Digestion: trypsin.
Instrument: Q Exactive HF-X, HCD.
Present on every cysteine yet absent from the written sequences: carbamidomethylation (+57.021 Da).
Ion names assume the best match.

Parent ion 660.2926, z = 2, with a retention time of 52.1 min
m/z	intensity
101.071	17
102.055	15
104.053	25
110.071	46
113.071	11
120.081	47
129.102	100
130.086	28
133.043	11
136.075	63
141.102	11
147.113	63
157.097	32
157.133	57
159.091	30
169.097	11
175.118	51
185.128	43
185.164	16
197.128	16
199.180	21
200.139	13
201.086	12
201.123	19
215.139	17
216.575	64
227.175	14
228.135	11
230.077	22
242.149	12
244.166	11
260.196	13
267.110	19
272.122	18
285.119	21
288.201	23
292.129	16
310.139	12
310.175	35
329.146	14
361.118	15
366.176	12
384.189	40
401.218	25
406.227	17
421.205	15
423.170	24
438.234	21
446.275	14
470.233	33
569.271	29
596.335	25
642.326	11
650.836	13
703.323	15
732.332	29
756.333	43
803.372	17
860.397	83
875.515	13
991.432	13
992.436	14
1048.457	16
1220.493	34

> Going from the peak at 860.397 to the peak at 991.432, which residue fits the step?
For a gap of 131.035, the match is methionine (M), with residue mass 131.040.

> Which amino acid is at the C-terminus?
It is lysine (K).

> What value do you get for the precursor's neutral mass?
A neutral mass of 1318.571 Da follows from (m/z − 1.00728) × 2.

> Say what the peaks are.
{"immonium Q": 101.071, "immonium M": 104.053, "a2": 129.102, "y1-NH3": 130.086, "immonium Y": 136.075, "y1": 147.113, "b2": 157.097, "int GDG": 230.077, "b3": 272.122, "int GAY": 292.129, "y2": 310.175, "b4": 329.146, "int GDGM": 361.118, "y3-NH3": 421.205, "int YMQ": 423.170, "y3": 438.234, "y4": 569.271, "y5": 732.332, "y6": 803.372, "y7": 860.397, "y8": 991.432, "y8 M+1": 992.436, "y9": 1048.457, "y11": 1220.493}

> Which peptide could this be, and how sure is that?
  VGDGMGAYMQYK - 99%

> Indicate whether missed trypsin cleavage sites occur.
It has none.

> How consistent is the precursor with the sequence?
Error in ppm: +1.6 (calculated m/z 660.2916).